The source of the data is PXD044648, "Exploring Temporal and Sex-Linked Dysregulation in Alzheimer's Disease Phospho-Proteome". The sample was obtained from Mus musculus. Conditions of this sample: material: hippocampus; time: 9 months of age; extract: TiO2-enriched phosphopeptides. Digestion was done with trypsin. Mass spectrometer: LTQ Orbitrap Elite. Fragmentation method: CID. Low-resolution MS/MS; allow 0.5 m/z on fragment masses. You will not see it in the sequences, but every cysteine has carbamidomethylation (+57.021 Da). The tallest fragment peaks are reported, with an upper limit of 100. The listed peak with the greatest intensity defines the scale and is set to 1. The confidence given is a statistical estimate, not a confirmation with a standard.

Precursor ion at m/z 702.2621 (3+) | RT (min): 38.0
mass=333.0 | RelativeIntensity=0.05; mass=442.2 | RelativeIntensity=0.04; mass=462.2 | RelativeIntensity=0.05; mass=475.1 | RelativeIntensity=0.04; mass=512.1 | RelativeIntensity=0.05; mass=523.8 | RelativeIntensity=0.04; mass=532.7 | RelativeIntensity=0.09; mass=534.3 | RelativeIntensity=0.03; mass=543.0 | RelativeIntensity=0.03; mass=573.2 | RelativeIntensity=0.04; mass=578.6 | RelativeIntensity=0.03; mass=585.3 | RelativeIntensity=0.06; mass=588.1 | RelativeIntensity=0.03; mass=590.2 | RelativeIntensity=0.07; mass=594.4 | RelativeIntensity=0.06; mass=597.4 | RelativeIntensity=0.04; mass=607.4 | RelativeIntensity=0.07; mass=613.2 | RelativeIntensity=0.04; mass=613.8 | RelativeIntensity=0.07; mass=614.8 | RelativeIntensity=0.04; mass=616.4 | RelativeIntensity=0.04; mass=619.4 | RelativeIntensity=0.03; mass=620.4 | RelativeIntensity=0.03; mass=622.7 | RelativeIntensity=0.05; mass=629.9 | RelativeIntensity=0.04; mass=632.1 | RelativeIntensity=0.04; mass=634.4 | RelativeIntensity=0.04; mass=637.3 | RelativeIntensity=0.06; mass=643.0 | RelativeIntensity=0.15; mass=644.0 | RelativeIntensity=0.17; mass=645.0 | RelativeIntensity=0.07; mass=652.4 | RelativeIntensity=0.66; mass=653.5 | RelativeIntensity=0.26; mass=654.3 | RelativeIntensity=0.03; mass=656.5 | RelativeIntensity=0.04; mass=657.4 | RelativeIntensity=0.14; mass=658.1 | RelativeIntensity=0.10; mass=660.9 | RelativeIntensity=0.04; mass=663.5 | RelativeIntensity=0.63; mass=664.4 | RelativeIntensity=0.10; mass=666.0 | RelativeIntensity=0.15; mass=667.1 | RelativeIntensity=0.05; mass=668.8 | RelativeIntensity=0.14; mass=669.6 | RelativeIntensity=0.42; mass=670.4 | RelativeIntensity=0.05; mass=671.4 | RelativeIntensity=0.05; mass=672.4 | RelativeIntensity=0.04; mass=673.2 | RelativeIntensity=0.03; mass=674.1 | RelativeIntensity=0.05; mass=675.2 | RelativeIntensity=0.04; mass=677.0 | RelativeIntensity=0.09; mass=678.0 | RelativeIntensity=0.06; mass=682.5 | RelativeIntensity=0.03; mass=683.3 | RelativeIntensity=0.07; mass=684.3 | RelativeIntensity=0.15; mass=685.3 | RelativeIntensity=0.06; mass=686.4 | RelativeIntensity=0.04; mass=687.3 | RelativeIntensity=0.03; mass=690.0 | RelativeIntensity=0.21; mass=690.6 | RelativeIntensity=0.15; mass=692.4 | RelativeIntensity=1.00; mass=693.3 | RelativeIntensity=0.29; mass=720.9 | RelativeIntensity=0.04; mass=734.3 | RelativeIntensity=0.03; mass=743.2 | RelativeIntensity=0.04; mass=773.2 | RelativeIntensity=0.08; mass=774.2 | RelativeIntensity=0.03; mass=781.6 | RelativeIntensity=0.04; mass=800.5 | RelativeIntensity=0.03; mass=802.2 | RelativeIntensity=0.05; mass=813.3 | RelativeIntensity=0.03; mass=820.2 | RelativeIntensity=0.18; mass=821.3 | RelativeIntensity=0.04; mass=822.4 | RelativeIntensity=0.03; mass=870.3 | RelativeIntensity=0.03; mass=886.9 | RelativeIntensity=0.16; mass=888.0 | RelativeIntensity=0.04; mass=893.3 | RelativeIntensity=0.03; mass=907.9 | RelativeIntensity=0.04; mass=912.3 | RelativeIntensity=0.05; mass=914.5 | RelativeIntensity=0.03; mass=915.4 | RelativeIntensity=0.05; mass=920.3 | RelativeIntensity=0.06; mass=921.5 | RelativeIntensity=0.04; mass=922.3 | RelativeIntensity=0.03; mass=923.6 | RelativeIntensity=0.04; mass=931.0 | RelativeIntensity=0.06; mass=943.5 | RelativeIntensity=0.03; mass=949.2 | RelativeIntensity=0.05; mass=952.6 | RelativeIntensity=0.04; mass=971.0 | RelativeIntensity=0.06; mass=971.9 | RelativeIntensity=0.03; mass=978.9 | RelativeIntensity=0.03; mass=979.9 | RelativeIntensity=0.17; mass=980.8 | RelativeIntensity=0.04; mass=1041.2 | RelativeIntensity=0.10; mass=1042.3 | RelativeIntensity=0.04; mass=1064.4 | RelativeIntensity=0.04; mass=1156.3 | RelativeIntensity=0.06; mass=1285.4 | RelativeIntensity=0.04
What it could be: {"PGVTSTS[Phospho]DSEDEDDQEGEK": 0.60, "PGVTS[Phospho]TSDSEDEDDQEGEK": 0.10, "PGVTSTSDS[Phospho]EDEDDQEGEK": 0.10, "PGVTST[Phospho]SDSEDEDDQEGEK": 0.10}
The site of the modification is ambiguous.
From protein: PC4 and SFRS1-interacting protein (Psip1, Q99JF8)
Precursor neutral mass: 2103.764 Da
Labelled peaks for the first candidate:
333.0 → y3
442.2 → b5
462.2 → y4
532.7 → y9(2+)
590.2 → y5
643.0 → b12(2+)
669.6 → precursor-98(3+)
820.2 → y7
821.3 → y7 iso1
886.9 → b16(2+)
912.3 → b9
949.2 → y8
979.9 → b18(2+)
1041.2 → b10
1042.3 → b10 iso1
1064.4 → y9
1156.3 → b11
1285.4 → b12